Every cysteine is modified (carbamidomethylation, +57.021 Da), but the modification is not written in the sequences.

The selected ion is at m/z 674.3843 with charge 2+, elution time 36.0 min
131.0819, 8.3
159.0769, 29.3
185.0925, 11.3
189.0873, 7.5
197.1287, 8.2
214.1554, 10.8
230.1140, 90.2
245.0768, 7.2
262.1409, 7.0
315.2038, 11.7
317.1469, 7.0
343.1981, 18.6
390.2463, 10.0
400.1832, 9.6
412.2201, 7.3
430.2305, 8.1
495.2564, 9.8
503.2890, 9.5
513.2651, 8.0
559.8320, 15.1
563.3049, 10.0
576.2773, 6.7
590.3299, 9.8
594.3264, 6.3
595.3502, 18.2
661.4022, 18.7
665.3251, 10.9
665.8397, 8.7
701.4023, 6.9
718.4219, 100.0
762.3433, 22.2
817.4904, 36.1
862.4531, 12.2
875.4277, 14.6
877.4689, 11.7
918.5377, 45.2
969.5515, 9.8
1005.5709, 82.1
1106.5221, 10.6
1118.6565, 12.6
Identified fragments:
- 390.2463: y3 +SRK
- 661.4022: y6 +SAI
- 718.4219: y7 +G
- 817.4904: y8 +V
- 918.5377: y9 +T
- 1005.5709: y10 +S
- 503.2890: y10 2+
- 1118.6565: y11 +L
- 559.8320: y11 2+
- 595.3502: y12 2+ +A
- 159.0769: b2 +SA
- 230.1140: b3 +A
- 343.1981: b4 +L
- 430.2305: b5 +S
- 701.4023: y7-NH3
- 412.2201: b5-H2O
- 513.2651: b6-H2O
- 131.0819: a2
- 315.2038: a4
- 189.0873: int(ST)
What it could be:
- SAALSTVGSAISRK | almost certain
Molecular formula: C56H102N18O20 | Calculated monoisotopic mass: 1346.7518 Da | Error: +1.7 ppm | Explained intensity: 73% | Bond coverage: 8 of 13 | Source protein: Tumor protein D54 (TPD52L2, O43399) | Location: 141-154 | Species: Homo sapiens | Measured neutral mass: 1346.754 Da

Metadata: Sample origin: Homo sapiens. Precursor fragmentation: HCD.